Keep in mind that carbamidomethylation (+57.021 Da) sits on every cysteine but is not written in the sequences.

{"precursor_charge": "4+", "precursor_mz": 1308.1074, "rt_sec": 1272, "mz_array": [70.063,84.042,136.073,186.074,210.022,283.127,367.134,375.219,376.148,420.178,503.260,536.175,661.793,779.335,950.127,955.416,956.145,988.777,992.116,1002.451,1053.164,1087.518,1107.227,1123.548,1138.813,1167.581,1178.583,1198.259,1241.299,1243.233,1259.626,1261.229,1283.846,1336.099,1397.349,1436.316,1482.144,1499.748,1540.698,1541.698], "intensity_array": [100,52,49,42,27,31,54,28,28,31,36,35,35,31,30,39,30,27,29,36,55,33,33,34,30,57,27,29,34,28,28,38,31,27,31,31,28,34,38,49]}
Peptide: FMEFYQDVKDWWLFGFYFCMPLVCTAIFYTLMTCEMLNRR [tentative] or DDFSDADQLRVGNDGIFMLAFFM(ox)AFIFNWLGFCLSFCITNTIAGR [doubtful]
More than one sequence is compatible with the scan.
Labelled peaks for the leading candidate:
ion	m/z
Imm-P	70.063
Imm-Y	136.073

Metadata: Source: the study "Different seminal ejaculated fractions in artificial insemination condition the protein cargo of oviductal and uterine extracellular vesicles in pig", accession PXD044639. Sample source (organism): Sus scrofa domesticus. Recorded for this sample: strain: Large White x Landrace crossbred sows; time: day 6 after onset of estrus or insemination; method: Agilent 6550 Q-TOF, reversed-phase C18, positive ESI, auto MS/MS. The enzyme used for digestion was trypsin. Acquired with CID fragmentation.